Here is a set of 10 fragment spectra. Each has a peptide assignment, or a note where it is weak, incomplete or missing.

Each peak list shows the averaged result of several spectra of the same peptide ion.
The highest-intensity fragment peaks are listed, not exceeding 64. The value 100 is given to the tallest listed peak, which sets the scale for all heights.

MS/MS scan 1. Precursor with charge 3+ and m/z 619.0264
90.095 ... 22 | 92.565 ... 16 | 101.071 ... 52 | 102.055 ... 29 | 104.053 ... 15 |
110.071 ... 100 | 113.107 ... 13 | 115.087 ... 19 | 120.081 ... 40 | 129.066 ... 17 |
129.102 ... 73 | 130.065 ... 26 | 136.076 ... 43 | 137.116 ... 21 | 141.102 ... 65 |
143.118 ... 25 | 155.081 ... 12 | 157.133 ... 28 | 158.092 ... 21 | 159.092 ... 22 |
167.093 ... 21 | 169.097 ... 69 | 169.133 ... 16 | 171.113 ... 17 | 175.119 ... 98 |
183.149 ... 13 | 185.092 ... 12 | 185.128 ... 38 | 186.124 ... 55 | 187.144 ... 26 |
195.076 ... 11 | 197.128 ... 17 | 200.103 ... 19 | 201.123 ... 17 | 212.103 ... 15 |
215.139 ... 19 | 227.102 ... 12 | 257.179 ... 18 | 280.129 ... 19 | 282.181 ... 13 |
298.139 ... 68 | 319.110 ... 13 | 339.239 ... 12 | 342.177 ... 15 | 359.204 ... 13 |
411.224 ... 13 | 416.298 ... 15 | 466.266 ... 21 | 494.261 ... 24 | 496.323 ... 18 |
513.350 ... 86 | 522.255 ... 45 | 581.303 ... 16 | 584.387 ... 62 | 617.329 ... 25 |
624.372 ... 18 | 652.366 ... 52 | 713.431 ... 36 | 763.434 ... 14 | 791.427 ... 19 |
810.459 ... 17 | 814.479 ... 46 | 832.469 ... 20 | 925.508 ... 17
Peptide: QLEK[+31.9898]IVGLQTEAPLKR (probable)
Intensity explained: 34%; Species: Escherichia coli
Fragment annotation:
- y1+, 175.119
- y3+, 416.298
- y4+, 513.350
- y4++, 257.179
- y5+, 584.387
- y6+, 713.431
- y7+, 814.479
- y1-NH3+, 158.092
- y4-NH3+, 496.323
- y8-NH3+, 925.508
- b15-NH3++, 832.469
- a1+, 101.071
- internal-EAP-H2O, 280.129
- internal-APL, 282.181
- internal-EAP, 298.139
- internal-PLK, 339.239
- internal-EAPL, 411.224
- imm(E), 102.055

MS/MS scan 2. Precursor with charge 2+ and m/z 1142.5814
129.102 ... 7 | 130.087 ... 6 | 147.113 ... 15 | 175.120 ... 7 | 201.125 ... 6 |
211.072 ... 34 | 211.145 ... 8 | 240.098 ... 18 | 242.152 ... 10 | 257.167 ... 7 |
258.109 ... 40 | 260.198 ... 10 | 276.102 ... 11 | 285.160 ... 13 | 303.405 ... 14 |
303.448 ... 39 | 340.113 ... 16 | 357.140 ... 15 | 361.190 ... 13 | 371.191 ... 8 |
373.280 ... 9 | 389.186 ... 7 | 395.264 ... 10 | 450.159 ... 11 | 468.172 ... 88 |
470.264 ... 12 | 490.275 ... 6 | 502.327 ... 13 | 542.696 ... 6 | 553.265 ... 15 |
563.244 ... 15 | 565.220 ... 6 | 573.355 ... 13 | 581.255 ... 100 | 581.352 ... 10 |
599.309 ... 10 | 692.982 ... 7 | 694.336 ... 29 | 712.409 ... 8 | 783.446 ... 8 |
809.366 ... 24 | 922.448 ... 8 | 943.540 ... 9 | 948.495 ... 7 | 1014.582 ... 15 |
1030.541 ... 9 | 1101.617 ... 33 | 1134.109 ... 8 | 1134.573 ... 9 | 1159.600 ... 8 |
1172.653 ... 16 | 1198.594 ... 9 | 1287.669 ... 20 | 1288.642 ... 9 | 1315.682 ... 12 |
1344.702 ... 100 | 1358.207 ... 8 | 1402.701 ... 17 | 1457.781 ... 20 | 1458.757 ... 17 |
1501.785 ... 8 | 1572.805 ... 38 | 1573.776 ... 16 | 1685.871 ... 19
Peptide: [+42.0106]-ADEQILDIGDASAQELAEILK (confident)
Intensity explained: 65%; Species: Escherichia coli
Fragment annotation:
- y1+, 147.113
- y2+, 260.198
- y3+, 373.280
- y4+, 502.327
- y5+, 573.355
- y8+, 943.540
- y9+, 1014.582
- y10+, 1101.617
- y11+, 1172.653
- y12+, 1287.669
- y13+, 1344.702
- y14+, 1457.781
- y15+, 1572.805
- y16+, 1685.871
- y1-H2O+, 129.102
- y1-NH3+, 130.087
- b2-H2O+, 211.072
- b3-H2O+, 340.113
- b4-H2O+, 468.172
- b5-H2O+, 581.255
- b6-H2O+, 694.336
- b7-H2O+, 809.366
- b8-H2O+, 922.448
- internal-EQ-H2O, 240.098
- internal-QI, 242.152
- internal-EQ, 258.109
- internal-EQI, 371.191
- internal-QILD, 470.264

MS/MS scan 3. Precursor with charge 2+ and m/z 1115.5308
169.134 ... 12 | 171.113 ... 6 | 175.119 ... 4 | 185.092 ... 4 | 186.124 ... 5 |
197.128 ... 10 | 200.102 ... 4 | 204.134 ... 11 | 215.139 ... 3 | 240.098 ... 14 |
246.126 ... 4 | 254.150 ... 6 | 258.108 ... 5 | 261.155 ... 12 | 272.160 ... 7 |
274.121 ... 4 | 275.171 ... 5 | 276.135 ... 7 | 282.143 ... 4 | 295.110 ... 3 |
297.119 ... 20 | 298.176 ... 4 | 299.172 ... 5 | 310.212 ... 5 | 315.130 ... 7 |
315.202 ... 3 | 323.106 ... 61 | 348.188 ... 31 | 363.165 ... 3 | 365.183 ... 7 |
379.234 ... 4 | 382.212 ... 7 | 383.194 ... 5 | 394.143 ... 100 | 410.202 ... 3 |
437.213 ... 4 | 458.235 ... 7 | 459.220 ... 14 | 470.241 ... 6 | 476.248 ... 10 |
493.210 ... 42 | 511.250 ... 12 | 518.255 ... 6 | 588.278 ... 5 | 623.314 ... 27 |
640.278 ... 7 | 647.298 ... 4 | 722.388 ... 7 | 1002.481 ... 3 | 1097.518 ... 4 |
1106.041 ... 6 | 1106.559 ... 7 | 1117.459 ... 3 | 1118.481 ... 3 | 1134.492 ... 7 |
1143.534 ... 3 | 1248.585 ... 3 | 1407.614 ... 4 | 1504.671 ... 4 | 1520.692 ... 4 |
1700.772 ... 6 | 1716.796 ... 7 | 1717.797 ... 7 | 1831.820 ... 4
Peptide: EQGLTPVLCIGETEAENEAGK[+42.0106] (possible)
Fragment annotation:
- b2+, 258.108
- b3+, 315.130
- y1-H2O+, 171.113
- y3-H2O+, 299.172
- b2-H2O+, 240.098
- b3-H2O+, 297.119
- b4-H2O+, 410.202
- b5-H2O+, 511.250
- precursor-H2O++, 1106.559

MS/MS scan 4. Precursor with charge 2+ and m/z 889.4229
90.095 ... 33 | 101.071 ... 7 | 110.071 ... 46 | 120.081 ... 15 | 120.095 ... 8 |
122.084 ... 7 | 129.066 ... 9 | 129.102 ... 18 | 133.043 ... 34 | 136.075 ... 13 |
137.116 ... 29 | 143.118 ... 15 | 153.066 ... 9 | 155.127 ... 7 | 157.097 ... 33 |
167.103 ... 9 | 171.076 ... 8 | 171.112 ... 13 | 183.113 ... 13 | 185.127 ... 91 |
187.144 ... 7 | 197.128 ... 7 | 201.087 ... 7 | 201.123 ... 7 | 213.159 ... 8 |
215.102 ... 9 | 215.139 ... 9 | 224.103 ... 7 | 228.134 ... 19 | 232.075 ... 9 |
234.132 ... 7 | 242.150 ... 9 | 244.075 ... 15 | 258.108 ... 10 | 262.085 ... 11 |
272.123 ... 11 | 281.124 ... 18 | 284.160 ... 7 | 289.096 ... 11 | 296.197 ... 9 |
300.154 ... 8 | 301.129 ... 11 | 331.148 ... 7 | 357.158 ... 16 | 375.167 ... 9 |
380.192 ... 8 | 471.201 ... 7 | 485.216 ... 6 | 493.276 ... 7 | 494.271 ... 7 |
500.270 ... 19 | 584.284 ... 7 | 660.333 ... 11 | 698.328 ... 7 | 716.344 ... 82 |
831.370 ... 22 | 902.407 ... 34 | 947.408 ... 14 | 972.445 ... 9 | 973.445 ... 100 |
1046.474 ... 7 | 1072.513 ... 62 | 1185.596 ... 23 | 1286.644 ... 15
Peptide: VGAC[+57.0215]T[+57.0215]LVAADSETVDR[+57.0215] (possible)
Fragment annotation:
- b2+, 157.097
- b3+, 228.134
- y15-NH3++, 831.370
- a2+, 129.102
- imm(C(cam)), 133.043

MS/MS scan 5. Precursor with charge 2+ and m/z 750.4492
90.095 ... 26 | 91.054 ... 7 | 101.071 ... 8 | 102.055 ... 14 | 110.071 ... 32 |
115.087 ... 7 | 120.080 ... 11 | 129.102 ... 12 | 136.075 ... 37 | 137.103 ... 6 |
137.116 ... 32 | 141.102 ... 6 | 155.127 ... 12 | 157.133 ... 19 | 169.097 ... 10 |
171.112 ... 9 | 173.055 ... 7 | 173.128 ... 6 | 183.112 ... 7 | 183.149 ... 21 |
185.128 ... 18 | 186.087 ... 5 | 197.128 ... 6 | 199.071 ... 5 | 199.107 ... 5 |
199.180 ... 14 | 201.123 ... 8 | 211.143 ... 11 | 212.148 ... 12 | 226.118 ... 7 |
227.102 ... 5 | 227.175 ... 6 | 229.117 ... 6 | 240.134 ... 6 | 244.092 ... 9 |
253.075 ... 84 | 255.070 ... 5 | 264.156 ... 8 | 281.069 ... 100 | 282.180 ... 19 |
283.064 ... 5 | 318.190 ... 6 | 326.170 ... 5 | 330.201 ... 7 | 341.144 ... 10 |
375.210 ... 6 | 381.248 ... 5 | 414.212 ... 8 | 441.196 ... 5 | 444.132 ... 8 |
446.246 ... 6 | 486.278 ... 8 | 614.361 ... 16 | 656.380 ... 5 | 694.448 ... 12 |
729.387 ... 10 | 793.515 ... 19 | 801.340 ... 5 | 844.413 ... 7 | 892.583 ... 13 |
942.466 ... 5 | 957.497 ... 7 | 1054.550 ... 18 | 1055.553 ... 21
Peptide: LGEGDK[+8.0142]VVSLIVPR[+10.0083] (probable)
Intensity explained: 13%; Species: Escherichia coli
Fragment annotation:
- y1+, 185.128
- y2+, 282.180
- y3+, 381.248
- y6+, 694.448
- y7+, 793.515
- y8+, 892.583
- b2+, 171.112
- imm(E), 102.055

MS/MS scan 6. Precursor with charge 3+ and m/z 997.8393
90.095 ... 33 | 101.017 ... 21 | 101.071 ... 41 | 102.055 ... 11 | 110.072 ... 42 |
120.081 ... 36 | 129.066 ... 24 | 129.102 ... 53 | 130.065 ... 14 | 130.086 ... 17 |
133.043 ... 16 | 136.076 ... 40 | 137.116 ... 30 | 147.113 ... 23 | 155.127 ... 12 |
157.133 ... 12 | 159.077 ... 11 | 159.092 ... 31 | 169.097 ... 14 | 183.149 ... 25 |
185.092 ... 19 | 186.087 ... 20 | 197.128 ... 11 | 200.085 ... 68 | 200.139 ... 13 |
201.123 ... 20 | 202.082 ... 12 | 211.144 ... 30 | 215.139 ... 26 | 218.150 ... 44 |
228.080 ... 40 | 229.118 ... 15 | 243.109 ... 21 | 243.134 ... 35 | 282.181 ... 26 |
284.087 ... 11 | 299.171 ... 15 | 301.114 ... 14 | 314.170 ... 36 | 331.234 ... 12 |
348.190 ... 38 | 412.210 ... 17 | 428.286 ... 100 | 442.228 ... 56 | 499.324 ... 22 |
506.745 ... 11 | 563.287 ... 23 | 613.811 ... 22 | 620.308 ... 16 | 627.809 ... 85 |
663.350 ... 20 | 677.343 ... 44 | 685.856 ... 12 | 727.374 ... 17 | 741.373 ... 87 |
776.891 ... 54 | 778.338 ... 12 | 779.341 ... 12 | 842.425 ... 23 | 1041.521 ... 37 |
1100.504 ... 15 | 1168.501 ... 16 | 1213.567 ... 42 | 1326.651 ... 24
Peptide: LEALHER[+10.0083]HEEVQALLGDAQTIADQER[+10.0083] (probable)
Intensity explained: 38%; Species: Escherichia coli
Fragment annotation:
- y3+, 442.228
- y6+, 741.373
- y7+, 842.425
- y9+, 1041.521
- y11+, 1213.567
- y12+, 1326.651
- b2+, 243.134
- b3+, 314.170
- b9++, 563.287
- b10++, 627.809
- b11++, 677.343
- b13++, 776.891
- a2+, 215.139
- internal-VQA, 299.171
- imm(Q), 101.071
- imm(E), 102.055
- imm(H), 110.072

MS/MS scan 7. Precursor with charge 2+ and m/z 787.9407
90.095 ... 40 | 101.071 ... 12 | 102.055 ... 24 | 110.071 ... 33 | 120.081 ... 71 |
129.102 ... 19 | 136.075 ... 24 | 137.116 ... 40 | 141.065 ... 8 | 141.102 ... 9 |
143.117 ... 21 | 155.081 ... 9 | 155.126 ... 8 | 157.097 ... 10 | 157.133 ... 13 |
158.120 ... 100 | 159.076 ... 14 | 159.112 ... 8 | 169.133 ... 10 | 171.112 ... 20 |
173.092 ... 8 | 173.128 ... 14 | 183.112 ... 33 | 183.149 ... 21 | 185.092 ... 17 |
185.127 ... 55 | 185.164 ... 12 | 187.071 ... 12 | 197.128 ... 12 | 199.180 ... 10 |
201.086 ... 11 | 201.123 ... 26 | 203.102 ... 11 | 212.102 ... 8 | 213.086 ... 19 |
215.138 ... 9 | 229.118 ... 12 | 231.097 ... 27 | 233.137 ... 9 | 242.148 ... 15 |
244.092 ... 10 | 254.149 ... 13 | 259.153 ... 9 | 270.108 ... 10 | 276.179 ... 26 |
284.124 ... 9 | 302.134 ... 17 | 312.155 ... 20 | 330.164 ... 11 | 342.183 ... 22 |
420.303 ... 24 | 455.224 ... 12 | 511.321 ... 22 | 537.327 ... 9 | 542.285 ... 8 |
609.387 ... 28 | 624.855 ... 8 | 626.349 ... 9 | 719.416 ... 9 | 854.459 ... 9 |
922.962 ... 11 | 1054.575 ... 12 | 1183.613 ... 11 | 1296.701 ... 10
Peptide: VTEAFFSALPLMLK[+8.0142] (probable)
Intensity explained: 24%; Species: Escherichia coli
Fragment annotation:
- y1+, 155.126
- y5+, 609.387
- b2+, 201.123
- b3+, 330.164
- y1-H2O+, 137.116
- b2-H2O+, 183.112
- b3-H2O+, 312.155
- a2+, 173.128
- imm(E), 102.055
- imm(F), 120.081

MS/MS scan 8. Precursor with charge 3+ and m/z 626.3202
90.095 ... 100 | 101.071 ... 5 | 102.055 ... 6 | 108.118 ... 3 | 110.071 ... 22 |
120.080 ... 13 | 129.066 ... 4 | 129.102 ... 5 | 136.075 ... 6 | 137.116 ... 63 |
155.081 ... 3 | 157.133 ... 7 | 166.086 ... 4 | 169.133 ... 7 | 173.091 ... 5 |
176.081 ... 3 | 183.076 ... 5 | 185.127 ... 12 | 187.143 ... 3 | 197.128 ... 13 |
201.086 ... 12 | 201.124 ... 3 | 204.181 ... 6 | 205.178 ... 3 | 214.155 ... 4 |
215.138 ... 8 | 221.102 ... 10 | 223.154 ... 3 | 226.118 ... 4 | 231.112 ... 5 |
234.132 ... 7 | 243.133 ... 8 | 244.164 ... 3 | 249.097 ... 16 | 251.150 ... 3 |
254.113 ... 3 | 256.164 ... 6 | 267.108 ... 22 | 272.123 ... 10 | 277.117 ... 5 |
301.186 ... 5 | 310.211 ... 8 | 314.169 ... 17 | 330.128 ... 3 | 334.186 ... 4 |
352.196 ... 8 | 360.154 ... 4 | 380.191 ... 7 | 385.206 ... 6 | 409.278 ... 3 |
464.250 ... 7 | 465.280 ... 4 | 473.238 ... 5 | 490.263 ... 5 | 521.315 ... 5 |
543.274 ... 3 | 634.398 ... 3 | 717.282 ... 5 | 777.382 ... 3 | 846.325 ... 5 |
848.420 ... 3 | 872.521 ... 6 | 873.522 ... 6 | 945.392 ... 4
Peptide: ITHLPTGIVVEC[+57.0215]QDER[+10.0083] (confident)
Intensity explained: 21%; Species: Escherichia coli
Fragment annotation:
- y1+, 185.127
- y2+, 314.169
- y5+, 717.282
- y6+, 846.325
- y7+, 945.392
- b2+, 215.138
- b3+, 352.196
- b4+, 465.280
- b2-H2O+, 197.128
- b3-H2O+, 334.186
- a2+, 187.143
- imm(Q), 101.071
- imm(E), 102.055
- imm(H), 110.071

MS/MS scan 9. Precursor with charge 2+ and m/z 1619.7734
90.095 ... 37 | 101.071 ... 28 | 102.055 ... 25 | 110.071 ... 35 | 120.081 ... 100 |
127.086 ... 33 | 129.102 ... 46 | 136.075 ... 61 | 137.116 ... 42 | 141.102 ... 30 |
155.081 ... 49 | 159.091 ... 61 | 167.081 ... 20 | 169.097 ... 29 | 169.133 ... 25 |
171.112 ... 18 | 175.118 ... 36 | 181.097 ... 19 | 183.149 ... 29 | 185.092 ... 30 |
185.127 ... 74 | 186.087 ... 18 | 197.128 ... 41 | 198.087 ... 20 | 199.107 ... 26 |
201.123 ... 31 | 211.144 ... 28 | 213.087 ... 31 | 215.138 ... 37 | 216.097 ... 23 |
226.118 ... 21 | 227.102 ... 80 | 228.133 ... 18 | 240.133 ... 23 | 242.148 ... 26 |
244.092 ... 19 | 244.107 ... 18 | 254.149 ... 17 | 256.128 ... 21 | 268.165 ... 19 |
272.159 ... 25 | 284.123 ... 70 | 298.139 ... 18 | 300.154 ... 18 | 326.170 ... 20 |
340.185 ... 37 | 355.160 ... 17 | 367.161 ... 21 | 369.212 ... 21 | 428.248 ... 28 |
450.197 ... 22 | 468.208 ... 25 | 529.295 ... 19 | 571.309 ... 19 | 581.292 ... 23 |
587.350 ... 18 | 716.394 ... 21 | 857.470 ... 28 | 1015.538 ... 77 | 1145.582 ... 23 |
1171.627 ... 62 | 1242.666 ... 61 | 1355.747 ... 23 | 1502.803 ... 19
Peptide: GFKEAEAKELAGWMCDVLDSINDEAVIER (possible)
Fragment annotation:
- y1+, 175.118
- y5+, 587.350
- y6+, 716.394
- y10+, 1145.582
- imm(E), 102.055
- imm(F), 120.081
- imm(W), 159.091

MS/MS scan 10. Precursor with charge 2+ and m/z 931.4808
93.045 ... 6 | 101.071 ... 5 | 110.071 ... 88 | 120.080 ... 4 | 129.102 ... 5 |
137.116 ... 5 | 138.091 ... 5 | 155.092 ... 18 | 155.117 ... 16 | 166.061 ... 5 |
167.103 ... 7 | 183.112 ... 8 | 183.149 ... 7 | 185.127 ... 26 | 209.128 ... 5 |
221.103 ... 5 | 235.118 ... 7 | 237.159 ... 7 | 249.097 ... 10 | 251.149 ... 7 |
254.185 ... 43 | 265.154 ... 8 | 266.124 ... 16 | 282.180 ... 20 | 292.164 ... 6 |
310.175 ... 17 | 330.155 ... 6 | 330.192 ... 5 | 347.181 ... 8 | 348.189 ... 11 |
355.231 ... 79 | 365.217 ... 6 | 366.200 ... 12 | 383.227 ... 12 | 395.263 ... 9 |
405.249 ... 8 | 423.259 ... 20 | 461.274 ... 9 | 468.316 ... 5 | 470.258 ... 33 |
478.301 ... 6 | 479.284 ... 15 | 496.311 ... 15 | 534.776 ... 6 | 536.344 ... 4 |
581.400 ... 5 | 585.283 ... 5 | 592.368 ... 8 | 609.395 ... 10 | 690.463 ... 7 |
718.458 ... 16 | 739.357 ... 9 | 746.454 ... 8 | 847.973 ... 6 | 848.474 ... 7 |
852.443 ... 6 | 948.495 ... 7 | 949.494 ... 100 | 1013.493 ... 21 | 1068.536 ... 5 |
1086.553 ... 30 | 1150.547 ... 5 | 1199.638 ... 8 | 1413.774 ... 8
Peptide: HQVALEINNSSFLHSR[+10.0083] (possible)
Fragment annotation:
- y1+, 185.127
- b2+, 266.124
- y6-NH3+, 739.357
- b2-NH3+, 249.097
- b3-H2O+, 347.181
- imm(Q), 101.071
- imm(H), 110.071
- imm(F), 120.080

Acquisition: Source organism: Escherichia coli. Fragmented by HCD.